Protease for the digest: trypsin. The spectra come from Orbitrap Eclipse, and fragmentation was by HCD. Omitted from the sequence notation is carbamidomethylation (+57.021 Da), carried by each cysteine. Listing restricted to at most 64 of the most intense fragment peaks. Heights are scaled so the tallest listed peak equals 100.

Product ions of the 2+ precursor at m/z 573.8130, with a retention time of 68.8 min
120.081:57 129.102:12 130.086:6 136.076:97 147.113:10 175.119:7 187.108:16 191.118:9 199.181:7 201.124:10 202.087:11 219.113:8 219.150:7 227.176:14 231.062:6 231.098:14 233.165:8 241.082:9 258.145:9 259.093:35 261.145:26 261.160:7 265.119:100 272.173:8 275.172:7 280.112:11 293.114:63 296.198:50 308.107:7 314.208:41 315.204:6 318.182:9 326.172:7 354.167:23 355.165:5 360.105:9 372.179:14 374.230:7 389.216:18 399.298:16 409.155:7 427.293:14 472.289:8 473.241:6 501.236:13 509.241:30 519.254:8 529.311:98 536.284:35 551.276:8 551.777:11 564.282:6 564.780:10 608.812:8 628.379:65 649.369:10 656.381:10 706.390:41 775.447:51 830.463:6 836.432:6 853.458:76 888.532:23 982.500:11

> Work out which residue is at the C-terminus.
Arginine (R).

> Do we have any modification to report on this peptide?
No reportable modification.

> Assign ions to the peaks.
175.119 is y1 +R, 272.173 is y2 +P, 472.289 is y4 +SL, 529.311 is y5 +G, 628.379 is y6 +V, 775.447 is y7 +F, 888.532 is y8 +L, 259.093 is b2 +EE, 372.179 is b3 +L, 241.082 is b2-H2O, 354.167 is b3-H2O, 501.236 is b4-H2O, 231.098 is a2, 258.145 is internal GSL, 120.081 is imm F

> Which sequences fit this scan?
1) EELFVGSLPR (prob. 99%)

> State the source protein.
NOC4 like (Noc4l, A0A8C2QD60), residues 64 to 73.